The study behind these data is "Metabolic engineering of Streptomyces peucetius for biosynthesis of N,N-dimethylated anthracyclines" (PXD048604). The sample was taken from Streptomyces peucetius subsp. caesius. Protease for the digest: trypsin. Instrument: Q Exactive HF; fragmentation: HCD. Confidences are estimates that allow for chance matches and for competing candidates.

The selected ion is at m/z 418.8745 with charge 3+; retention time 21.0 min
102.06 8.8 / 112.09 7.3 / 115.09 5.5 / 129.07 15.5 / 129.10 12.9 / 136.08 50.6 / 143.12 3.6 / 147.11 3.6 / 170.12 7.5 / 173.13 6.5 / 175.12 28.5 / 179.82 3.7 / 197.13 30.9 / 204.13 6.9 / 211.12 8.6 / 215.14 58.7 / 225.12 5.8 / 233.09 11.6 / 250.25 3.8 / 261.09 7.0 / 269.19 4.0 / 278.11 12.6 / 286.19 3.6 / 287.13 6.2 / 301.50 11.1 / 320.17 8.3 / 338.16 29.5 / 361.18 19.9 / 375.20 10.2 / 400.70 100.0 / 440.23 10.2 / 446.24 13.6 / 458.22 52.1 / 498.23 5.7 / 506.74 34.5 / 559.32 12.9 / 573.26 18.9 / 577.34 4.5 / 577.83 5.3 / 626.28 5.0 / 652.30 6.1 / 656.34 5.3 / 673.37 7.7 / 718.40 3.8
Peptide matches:
1) EIPDARPDGER: 99%
PTMs: none
Calculated monoisotopic mass: 1253.6000 Da
Precursor error: +1.3 ppm
Matched intensity: 58%
Bonds covered: 6 of 10
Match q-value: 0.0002
Labelled peaks: y7 2+ 400.70, a2 215.14, y8 2+ 458.22, y9 2+ 506.74, y9 3+ 338.16, y1 175.12, y3 361.18, y5 573.26, int(PDAR) 440.23, a1 102.06, immonium R-NH3 112.09, y5 2+ 287.13, int(PDARPD) 652.30, b2-H2O 225.12, y9-NH3 2+ 498.23